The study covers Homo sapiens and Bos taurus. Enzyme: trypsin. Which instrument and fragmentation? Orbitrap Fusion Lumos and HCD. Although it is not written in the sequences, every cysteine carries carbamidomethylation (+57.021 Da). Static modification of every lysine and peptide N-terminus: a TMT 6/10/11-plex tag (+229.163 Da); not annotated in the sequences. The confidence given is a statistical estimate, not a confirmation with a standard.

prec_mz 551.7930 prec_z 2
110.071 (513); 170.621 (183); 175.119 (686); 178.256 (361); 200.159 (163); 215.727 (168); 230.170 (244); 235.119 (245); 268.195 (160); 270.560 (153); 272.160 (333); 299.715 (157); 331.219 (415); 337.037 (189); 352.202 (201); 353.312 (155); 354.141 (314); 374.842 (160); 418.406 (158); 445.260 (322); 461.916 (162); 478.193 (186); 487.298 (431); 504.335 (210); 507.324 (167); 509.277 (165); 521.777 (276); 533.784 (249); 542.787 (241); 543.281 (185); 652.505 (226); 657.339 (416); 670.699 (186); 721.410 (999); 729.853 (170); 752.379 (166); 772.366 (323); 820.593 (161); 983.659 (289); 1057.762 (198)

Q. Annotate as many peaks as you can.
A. y1 175.119, tag ion 230.170, b1 331.219, b2 445.260, prec-H2O++ 542.787, prec-NH3++ 543.281, b4 657.339, b5 772.366

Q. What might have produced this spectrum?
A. TNPDDRR
Conf.: near certain

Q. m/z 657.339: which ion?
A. m/z 657.339 is assigned as b4, that is, the first 4 residues (TNPD), charge 1+.

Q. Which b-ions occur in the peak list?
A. b1, b2, b4 and b5.